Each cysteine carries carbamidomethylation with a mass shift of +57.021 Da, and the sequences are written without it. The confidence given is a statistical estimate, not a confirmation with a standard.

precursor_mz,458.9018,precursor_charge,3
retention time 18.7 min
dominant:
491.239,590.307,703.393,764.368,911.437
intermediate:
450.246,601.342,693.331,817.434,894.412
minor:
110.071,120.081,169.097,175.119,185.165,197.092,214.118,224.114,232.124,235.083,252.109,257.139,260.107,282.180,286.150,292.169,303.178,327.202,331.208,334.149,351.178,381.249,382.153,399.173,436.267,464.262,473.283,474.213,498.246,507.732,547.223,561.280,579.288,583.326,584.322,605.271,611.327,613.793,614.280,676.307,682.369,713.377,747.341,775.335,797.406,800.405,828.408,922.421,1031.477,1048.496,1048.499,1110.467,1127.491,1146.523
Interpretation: LVNHFANEFQR [99%]
Mods: none; Matched intensity: 46%; Bond coverage: 8 of 10; Residues whose order the peaks leave open: L1-N3
Peak identities:
immonium H: 110.071
immonium F: 120.081
y1: 175.119
a2: 185.165
int(NH-CO): 224.114
int(NH): 252.109
y2-NH3: 286.150
y2: 303.178
b3: 327.202
int(VNH): 351.178
a4: 436.267
y3: 450.246
b4: 464.262
int(VNHF): 498.246
y4-H2O: 561.280
y4: 579.288
b5: 611.327
y5-NH3: 676.307
b6: 682.369
y5: 693.331
y6-NH3: 747.341
y6: 764.368
y7-NH3: 894.412
y7: 911.437
y8-NH3: 1031.477
y8: 1048.496
Likely also present: VNLVCVGR (2+), giving b2 214.118, y3 331.208, y4 491.239, y5 590.307, y6 703.393, y7 817.434

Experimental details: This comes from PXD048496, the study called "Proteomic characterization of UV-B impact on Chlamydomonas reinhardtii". organism=Chlamydomonas reinhardtii. The enzyme used for digestion was trypsin. Measured on Q Exactive HF.